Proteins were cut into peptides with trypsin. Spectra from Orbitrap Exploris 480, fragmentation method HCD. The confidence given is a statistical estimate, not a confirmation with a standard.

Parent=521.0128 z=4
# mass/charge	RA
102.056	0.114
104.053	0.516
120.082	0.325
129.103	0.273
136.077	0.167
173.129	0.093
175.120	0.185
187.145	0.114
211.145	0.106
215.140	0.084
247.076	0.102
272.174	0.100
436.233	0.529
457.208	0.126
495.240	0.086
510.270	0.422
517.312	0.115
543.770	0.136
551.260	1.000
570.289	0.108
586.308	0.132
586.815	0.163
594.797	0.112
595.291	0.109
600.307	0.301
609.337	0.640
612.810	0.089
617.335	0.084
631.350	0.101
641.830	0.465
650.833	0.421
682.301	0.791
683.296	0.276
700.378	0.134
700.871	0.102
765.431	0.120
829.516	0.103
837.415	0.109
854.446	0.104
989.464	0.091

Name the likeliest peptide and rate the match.
MDEKSERIPLTVMDFNR
Est. probability: 0.99

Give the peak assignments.
imm. E (102.056); imm. M (104.053); imm. F (120.082); y(1) (175.120); internal LT-28 (187.145); internal IP (211.145); internal LT (215.140); b(2) (247.076); y(3) (436.233); b(8)^2 (495.240); b(9)^2 (543.770); y(4) (551.260); b(10)^2 (600.307); b(11)-18^2 (641.830); b(11)^2 (650.833); y(5) (682.301); b(12)^2 (700.378); b(8) (989.464)
Likely also present: AGDNVLINGVVYTAR, charge 3, m/z 521.29; its peaks: b(5) (457.208); y(4) (510.270); b(6) (570.289); y(5) (609.337); y(7) (765.431); b(9) (854.446)